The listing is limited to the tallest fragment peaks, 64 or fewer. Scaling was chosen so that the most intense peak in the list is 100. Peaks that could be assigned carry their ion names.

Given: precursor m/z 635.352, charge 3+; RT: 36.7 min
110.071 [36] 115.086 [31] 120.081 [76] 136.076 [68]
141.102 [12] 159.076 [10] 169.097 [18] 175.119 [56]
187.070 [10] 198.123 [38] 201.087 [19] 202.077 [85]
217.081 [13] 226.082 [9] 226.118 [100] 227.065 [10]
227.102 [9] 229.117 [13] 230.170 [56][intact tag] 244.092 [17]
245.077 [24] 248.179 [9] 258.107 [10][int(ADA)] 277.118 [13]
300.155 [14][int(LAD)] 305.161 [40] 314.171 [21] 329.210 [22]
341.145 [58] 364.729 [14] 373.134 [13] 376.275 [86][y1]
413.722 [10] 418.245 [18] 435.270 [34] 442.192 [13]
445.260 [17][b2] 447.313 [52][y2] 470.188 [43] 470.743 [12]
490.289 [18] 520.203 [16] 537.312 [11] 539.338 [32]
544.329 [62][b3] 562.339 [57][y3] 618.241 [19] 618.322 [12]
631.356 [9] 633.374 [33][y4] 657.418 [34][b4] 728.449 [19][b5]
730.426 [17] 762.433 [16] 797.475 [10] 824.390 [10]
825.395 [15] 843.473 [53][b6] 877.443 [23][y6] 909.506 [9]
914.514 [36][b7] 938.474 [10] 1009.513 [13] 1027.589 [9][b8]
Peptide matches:
- (+229.16)-SQVLADALDEAN(+0.98)AK(+229.16), 99%
Modified residues: a TMT 6/10/11-plex tag on the N-terminus, deamidation on N12 and a TMT 6/10/11-plex tag on K14
Formula: C76[13C]8H140N18[15N]2O29
Calculated monoisotopic mass: 1903.0304 Da
Explained intensity: 32%
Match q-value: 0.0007
Residues the ladder does not order: S1-Q2, D9-E10

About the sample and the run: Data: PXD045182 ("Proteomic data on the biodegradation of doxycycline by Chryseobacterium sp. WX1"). Source species: Chryseobacterium sp. P567. Recorded for this sample: strain: WX1; material: cells; time: 24 h; medium: doxycycline degradation medium. Proteolysis: trypsin. Instrument = Orbitrap Exploris 480; fragmentation = HCD.